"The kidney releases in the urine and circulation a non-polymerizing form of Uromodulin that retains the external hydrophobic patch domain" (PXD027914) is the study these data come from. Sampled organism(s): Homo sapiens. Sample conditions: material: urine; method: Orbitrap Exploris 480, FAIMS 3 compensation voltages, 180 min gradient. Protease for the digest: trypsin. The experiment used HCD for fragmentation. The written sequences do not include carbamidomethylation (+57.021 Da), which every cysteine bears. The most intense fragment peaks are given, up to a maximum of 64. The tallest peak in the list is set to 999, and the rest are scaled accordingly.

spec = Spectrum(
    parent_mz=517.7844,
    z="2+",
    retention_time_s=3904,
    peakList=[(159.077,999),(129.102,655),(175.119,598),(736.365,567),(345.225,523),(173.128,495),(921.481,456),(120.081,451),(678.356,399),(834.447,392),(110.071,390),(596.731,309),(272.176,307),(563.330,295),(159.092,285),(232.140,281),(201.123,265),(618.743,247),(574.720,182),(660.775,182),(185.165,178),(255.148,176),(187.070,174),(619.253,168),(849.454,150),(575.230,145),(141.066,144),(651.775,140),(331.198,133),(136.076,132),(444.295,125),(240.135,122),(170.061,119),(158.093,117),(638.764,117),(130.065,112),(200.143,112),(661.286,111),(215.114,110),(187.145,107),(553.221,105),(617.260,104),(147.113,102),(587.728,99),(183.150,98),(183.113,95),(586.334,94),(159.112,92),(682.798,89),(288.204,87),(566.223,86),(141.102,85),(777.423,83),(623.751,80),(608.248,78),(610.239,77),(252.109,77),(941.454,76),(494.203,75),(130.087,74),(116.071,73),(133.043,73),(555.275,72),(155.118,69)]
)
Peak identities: 175.119 y(1) +R; 288.204 y(2) +L; 563.330 y(4) +FQ; 678.356 y(5) +D; 777.423 y(6) +V; 834.447 y(7) +G; 921.481 y(8) +S; 201.123 b(2) +LS; 158.093 y(1)-NH3; 183.113 b(2)-H2O; 240.135 b(3)-H2O; 173.128 a(2); 120.081 imm. F
Peptide call: LSGVDFQLR (confidence 99%)
Mods: none
Elemental formula: C46H75N13O14
Calculated mass: 1033.5556 Da
Precursor error: -1.3 ppm
Matched intensity: 30%
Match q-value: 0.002
Protein match: Alpha-1B-glycoprotein (A1BG, P04217)
Order taken from the database: F6-Q7